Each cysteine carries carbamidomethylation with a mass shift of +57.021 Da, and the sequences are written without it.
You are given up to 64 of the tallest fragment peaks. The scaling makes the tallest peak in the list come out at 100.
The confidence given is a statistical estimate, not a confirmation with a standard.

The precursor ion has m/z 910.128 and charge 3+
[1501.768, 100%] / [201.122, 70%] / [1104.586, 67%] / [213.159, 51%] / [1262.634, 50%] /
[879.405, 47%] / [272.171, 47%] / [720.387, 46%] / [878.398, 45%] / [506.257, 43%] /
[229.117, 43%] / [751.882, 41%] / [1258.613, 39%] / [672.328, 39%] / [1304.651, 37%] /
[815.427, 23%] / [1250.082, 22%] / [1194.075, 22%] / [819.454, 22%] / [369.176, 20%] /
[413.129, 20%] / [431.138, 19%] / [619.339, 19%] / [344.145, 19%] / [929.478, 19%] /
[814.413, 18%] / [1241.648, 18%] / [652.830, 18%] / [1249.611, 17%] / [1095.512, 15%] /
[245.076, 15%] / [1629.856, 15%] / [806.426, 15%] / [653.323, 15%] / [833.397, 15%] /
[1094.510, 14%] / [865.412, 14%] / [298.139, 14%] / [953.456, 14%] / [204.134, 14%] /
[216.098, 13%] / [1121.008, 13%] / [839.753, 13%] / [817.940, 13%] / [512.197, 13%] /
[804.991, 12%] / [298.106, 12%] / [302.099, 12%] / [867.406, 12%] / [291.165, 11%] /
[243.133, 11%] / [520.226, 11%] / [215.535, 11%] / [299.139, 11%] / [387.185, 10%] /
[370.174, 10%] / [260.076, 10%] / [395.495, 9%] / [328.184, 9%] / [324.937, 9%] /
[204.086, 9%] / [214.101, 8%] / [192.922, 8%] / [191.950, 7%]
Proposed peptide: VIEGEDVEDIKPYHGDIVTINTSGK (0.99)
Modifications: none
Molecular formula: C119H190N30O43
Calculated monoisotopic mass: 2727.3603 Da
Cleavages seen: 13 of 24
Protein match: peptidylprolyl isomerase (MEDL_14787, A0A8S3QSY8)
Organism: Mytilus edulis
Labelled peaks: y(2)+ (204.134); b(2)+ (213.159); y(3)+ (291.165); int. GED (302.099); int. DIV (328.184); int. EDV (344.145); int. EGED (431.138); y(5)+ (506.257); y(6)+ (619.339); y(7)+ (720.387); y(15)-H2O++ (806.426); y(15)++ (815.427); y(8)+ (819.454); y(17)++ (929.478); y(11)+ (1104.586); y(22)++ (1194.075); y(12)+ (1241.648); y(23)-H2O++ (1249.611); y(23)-NH3++ (1250.082); y(23)++ (1258.613); y(14)+ (1501.768); y(15)+ (1629.856)

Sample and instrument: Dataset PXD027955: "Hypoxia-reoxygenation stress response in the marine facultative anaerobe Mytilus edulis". The sample originates from Mytilus edulis. Cleavage enzyme: trypsin. Instrument: Q Exactive.